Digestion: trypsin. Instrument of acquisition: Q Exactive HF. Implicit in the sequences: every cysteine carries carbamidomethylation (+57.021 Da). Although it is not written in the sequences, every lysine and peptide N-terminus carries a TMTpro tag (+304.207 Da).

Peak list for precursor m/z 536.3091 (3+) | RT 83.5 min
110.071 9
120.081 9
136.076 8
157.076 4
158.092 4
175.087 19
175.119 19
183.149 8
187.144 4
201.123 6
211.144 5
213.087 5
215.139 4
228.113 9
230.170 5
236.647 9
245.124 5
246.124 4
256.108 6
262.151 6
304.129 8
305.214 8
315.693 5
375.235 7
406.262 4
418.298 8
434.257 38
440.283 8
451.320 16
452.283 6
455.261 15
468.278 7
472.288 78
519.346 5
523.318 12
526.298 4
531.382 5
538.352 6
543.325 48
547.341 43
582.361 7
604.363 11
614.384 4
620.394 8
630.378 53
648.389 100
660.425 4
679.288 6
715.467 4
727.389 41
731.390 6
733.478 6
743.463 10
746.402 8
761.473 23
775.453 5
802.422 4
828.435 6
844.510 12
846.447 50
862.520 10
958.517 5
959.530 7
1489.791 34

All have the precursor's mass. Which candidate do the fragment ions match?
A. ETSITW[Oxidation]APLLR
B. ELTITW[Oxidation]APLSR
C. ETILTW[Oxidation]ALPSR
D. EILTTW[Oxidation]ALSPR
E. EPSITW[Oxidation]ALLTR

B fits best. In terms of matched b and y ions, the counts are 2 for A, 13 for B, 11 for C, 10 for D and 3 for E.

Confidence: high
Ion assignments: 158.092 y1-NH3; 175.119 y1; 183.149 int. PL-CO; 187.144 int. LT-CO; 201.123 int. LS; 211.144 int. PL; 215.139 int. LT; 236.647 y4++; 245.124 y2-NH3; 262.151 y2; 304.129 int. TW[Oxidation]; 305.214 tag ion; 375.235 y3; 406.262 a1; 434.257 b1; 455.261 y4-NH3; 472.288 y4; 519.346 a2; 526.298 y5-NH3; 543.325 y5; 547.341 b2; 620.394 a3; 630.378 b3-H2O; 648.389 b3; 727.389 y6-H2O; 733.478 a4; 743.463 b4-H2O; 761.473 b4; 828.435 y7-H2O; 844.510 b5-H2O; 846.447 y7; 862.520 b5; 959.530 y8